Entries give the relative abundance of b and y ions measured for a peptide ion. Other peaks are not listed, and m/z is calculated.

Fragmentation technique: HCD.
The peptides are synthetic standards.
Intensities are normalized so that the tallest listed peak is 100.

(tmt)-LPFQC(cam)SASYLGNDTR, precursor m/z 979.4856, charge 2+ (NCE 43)
175.119 | 25 <y1>
276.167 | 100 <y2>
343.254 | 37 <b1>
440.307 | 5 <b2>
562.258 | 6 <y5>
587.375 | 6 <b3>
675.342 | 4 <y6>
715.434 | 5 <b4>
838.405 | 3 <y7>
925.437 | 4 <y8>
962.497 | 4 <b6>
996.474 | 3 <y9>
1083.506 | 5 <y10>
1243.537 | 4 <y11>
1371.596 | 3 <y12>
1615.717 | 6 <y14>

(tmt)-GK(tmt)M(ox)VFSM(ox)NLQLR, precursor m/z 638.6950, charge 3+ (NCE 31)
175.119 | 100 <y1>
322.728 | 20 <b2++>
396.246 | 20 <b3++>
445.780 | 40 <b4++>
519.315 | 40 <b5++>
562.831 | 20 <b6++>
693.370 | 20 <b8++>

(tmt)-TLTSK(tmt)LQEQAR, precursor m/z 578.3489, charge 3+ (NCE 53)
175.119 | 100 <y1>
246.156 | 18 <y2>
331.218 | 72 <b1>
374.215 | 30 <y3>
444.302 | 30 <b2>
495.323 | 31 <b5++>
503.257 | 8 <y4>
545.350 | 19 <b3>
551.865 | 4 <b6++>
615.895 | 3 <b7++>
631.316 | 4 <y5>
632.382 | 10 <b4>
744.400 | 7 <y6>

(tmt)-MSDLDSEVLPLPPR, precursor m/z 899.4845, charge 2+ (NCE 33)
175.119 | 20 <y1>
272.172 | 7 <y2>
361.211 | 51 <b1>
369.224 | 68 <y3>
448.243 | 15 <b2>
482.309 | 3 <y4>
563.270 | 100 <b3>
579.361 | 38 <y5>
676.354 | 12 <b4>
692.445 | 16 <y6>
791.381 | 80 <b5>
791.514 | 16 <y7>
920.556 | 6 <y8>
1007.588 | 53 <y9>
1106.524 | 32 <b8>
1122.615 | 11 <y10>
1219.608 | 31 <b9>
1235.699 | 32 <y11>
1429.745 | 11 <b11>
1437.758 | 16 <y13>

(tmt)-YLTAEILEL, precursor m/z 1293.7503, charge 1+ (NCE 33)
393.234 | 30 <b1>
506.318 | 25 <b2>
607.365 | 28 <b3>
678.402 | 25 <b4>
807.445 | 100 <b5>
920.529 | 50 <b6>
1033.613 | 25 <b7>
1162.656 | 16 <b8>

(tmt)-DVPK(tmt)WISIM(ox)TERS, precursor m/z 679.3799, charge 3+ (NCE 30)
106.050 | 6 <y1>
262.151 | 39 <y2>
345.197 | 72 <b1>
391.194 | 11 <y3>
444.266 | 55 <b2>
449.792 | 44 <b4++>
492.241 | 9 <y4>
542.831 | 62 <b5++>
599.373 | 100 <b6++>
642.889 | 38 <b7++>
699.431 | 47 <b8++>
772.949 | 27 <b9++>
796.937 | 58 <y11++>
823.473 | 14 <b10++>
839.393 | 16 <y7>
846.471 | 47 <y12++>
887.994 | 22 <b11++>
1138.556 | 12 <y9>

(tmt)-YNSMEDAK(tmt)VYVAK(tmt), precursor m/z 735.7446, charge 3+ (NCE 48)
376.276 | 100 <y1>
393.234 | 84 <b1>
447.313 | 94 <y2>
507.276 | 71 <b2>
546.381 | 32 <y3>
594.308 | 65 <b3>
618.908 | 6 <y7++>
699.360 | 18 <b8++>
709.445 | 33 <y4>
725.349 | 18 <b4>
748.895 | 5 <b9++>
808.513 | 12 <y5>
854.392 | 23 <b5>
969.419 | 76 <b6>
1040.456 | 15 <b7>

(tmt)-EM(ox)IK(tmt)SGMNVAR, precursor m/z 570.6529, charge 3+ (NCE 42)
175.119 | 100 <y1>
230.137 | 3 <y4++>
246.156 | 7 <y2>
345.224 | 5 <y3>
359.213 | 39 <b1>
459.267 | 4 <y4>
488.799 | 4 <b4++>
506.248 | 5 <b2>
546.313 | 10 <y8++>
560.825 | 10 <b6++>
590.308 | 3 <y5>
602.855 | 21 <y9++>
626.346 | 7 <b7++>
647.329 | 18 <y6>
683.367 | 16 <b8++>
734.361 | 18 <y7>
1091.619 | 3 <y8>

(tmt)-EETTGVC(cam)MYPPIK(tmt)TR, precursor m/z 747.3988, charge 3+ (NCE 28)
470.811 | 3 <y6++>
747.412 | 100 <y10++>
843.561 | 1 <y5>
846.441 | 2 <b6>
940.614 | 4 <y6>
1006.471 | 1 <b7>

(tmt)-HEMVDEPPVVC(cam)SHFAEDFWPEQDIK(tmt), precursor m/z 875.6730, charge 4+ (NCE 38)
367.229 | 10 <b1>
376.276 | 100 <y1>
421.207 | 9 <b5++>
479.774 | 39 <y6++>
489.360 | 59 <y2>
496.272 | 15 <b2>
534.255 | 15 <b7++>
604.387 | 39 <y3>
627.312 | 15 <b3>
632.316 | 8 <b9++>
681.850 | 5 <b10++>
726.381 | 12 <b4>
732.445 | 34 <y4>
841.408 | 34 <b5>
861.488 | 22 <y5>
873.911 | 15 <b13++>
947.445 | 14 <b14++>
958.541 | 42 <y6>
970.450 | 41 <b6>
982.963 | 11 <b15++>
1047.485 | 8 <b16++>
1104.998 | 37 <b17++>
1164.556 | 8 <b8>
1263.624 | 7 <b9>
1362.693 | 6 <b10>

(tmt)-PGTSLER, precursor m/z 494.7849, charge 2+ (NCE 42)
175.119 | 100 <y1>
304.162 | 3 <y2>
384.244 | 8 <b2>
417.246 | 4 <y3>
485.292 | 16 <b3>
504.278 | 6 <y4>
572.324 | 52 <b4>
662.347 | 11 <y6>
685.408 | 18 <b5>

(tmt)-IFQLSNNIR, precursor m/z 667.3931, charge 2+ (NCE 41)
175.119 | 89 <y1>
288.203 | 20 <y2>
343.254 | 77 <b1>
402.246 | 12 <y3>
490.323 | 58 <b2>
516.289 | 11 <y4>
603.321 | 21 <y5>
618.381 | 100 <b3>
716.405 | 20 <y6>
731.465 | 36 <b4>
818.497 | 22 <b5>
844.464 | 21 <y7>
932.540 | 18 <b6>
991.532 | 55 <y8>
1046.583 | 15 <b7>

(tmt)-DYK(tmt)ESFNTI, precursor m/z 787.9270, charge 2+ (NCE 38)
132.102 | 3 <y1>
233.150 | 10 <y2>
345.197 | 50 <b1>
497.784 | 40 <b4++>
508.260 | 12 <b2>
541.300 | 44 <b5++>
614.834 | 33 <b6++>
671.856 | 100 <b7++>
722.380 | 25 <b8++>
865.518 | 4 <b3>
994.561 | 5 <b4>
1067.593 | 4 <y7>
1081.593 | 5 <b5>
1228.661 | 3 <b6>
1230.657 | 7 <y8>
1342.704 | 2 <b7>